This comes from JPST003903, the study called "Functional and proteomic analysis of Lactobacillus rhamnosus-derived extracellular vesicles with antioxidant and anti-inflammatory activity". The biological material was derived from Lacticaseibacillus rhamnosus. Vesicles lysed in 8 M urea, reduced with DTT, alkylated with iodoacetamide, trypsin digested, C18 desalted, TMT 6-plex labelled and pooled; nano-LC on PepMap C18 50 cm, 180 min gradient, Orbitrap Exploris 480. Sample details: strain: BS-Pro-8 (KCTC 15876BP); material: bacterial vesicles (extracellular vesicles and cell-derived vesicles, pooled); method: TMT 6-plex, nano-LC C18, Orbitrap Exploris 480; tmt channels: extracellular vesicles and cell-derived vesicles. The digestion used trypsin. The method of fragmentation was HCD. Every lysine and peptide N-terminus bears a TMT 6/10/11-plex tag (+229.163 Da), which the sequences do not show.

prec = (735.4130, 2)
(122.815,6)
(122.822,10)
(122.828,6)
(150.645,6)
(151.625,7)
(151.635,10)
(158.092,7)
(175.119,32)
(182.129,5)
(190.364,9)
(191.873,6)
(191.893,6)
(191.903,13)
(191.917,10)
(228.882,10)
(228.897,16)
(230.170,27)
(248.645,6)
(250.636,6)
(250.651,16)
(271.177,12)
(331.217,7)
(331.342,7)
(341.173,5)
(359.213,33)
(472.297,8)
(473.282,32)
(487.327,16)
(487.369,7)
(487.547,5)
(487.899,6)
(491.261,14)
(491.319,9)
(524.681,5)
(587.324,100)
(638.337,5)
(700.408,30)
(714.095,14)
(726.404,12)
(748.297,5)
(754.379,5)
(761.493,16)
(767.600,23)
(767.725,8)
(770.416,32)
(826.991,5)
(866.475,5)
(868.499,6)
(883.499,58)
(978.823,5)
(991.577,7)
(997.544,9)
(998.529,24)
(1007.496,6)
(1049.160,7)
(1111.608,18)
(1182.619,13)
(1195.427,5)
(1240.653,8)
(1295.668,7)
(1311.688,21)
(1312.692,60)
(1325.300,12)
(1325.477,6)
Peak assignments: 175.119: y1+; 473.282: y5+; 770.416: y8+; 883.499: y9+; 998.529: y10+; 1111.608: y11+; 359.213: b1+; 472.297: b2+; 587.324: b3+; 700.408: b4+; 868.499: b6+; 997.544: b7+; 1182.619: b10+; 158.092: y1-NH3+; 271.177: y2-NH3+; 866.475: y9-NH3+; 331.217: a1+; 726.404: prec-H2O++; 230.170: intact tag
Leading candidate: ELDLPAEGAGIR
Confidence: 99%
PTMs: only the fixed ones
Precursor mass error: +1.8 ppm
Intensity explained: 51%
Bond coverage: 8 of 11
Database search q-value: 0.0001